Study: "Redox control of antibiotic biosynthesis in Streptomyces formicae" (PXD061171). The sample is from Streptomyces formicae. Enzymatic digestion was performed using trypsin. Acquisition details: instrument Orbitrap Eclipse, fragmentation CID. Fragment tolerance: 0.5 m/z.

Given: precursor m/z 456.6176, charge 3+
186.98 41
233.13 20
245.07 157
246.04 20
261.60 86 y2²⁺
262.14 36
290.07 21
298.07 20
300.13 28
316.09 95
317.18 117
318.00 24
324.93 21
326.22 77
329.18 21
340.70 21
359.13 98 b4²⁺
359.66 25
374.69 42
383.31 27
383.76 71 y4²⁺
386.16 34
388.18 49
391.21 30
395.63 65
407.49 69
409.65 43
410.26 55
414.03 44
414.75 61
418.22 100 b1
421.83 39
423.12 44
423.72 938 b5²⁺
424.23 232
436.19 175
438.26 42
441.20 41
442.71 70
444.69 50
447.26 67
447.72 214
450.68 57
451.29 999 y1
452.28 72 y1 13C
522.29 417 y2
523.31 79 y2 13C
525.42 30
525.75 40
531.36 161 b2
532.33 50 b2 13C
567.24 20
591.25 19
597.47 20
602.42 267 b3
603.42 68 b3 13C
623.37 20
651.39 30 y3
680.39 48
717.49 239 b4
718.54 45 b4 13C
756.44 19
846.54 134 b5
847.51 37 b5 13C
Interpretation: (+304.21)-ILADEAK(+304.21) (high, 99%)
Molecular formula: C49[13C]14H108N10[15N]4O18
Share of listed intensity explained: 61%
Bond coverage: 6 of 6
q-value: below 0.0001
Protein's organism: Streptomyces formicae
Measured neutral mass: 1366.831 Da